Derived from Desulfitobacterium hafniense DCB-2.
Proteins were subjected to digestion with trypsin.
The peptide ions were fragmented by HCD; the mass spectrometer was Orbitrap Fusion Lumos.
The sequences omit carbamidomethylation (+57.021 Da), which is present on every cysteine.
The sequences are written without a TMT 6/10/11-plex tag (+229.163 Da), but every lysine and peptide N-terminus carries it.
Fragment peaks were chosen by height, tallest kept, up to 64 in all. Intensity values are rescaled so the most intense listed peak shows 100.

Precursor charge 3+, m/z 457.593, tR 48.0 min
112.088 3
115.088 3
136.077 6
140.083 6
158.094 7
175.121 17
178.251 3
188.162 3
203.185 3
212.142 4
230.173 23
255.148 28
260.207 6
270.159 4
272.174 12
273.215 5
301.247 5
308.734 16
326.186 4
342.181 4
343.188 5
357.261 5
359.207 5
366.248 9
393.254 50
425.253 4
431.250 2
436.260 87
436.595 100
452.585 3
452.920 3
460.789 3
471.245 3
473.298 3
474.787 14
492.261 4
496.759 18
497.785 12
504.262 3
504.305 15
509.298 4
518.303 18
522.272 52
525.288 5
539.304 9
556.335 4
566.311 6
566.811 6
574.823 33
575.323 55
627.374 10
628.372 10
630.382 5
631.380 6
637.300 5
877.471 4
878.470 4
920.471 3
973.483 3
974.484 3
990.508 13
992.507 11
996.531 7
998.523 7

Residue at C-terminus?
The residue is arginine (R).

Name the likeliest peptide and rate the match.
M[+15.9949]KDYSPR
Confidence: 99%
Could also be: -

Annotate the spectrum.
436.595 -> parent-CH4SO³⁺ M+1, 436.260 -> parent-CH4SO³⁺, 522.272 -> y4, 255.148 -> y2-NH3, 230.173 -> tag ion, 175.121 -> y1, 272.174 -> y2, 497.785 -> y6²⁺, 158.094 -> y1-NH3, 136.077 -> Y immonium, 637.300 -> y5, 359.207 -> y3, 425.253 -> b3²⁺, 342.181 -> y3-NH3, 112.088 -> R-NH3 immonium, 504.262 -> y4-H2O

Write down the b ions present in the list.
b3.

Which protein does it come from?
Dihydropteroate synthase (Dhaf_0151, B8FZD6), residues 1 to 7.

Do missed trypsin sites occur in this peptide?
1, C-terminal to K2.

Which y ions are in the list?
y1, y2, y3, y4, y5 and y6.